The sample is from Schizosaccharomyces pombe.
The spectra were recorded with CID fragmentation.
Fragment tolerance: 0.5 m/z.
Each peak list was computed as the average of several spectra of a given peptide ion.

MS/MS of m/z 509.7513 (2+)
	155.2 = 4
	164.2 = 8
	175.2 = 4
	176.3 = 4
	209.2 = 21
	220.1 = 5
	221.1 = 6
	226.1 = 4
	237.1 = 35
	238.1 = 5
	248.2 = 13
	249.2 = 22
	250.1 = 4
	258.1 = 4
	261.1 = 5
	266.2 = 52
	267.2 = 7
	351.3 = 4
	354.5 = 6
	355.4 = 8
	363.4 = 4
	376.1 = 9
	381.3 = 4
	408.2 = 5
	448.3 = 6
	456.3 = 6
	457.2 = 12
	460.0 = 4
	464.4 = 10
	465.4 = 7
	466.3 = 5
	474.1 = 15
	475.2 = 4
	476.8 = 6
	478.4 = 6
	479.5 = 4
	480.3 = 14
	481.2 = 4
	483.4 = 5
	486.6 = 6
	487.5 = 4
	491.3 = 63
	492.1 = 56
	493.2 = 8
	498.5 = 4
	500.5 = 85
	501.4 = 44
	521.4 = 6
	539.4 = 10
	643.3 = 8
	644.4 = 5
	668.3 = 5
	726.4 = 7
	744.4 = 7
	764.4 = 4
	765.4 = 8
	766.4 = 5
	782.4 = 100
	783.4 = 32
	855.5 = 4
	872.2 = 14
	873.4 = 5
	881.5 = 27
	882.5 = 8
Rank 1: HVNEYTQK
Assignment confidence: confident
Next best: none
Mods: none
Theoretical neutral mass: 1017.4880 Da
Cleavages seen: 7 of 7
Taxon: Schizosaccharomyces pombe
Order not shown by the fragments: none
Fragment assignments:
209.2 a2
237.1 b2
351.3 b3
376.1 y3
480.3 b4
481.2 b4 M+1
500.5 precursor-18(2+)
539.4 y4
643.3 b5
668.3 y5
726.4 b6-18
744.4 b6
764.4 y6-18
765.4 y6-17
766.4 y6-17 M+1
782.4 y6
783.4 y6 M+1
855.5 b7-17
872.2 b7
881.5 y7
882.5 y7 M+1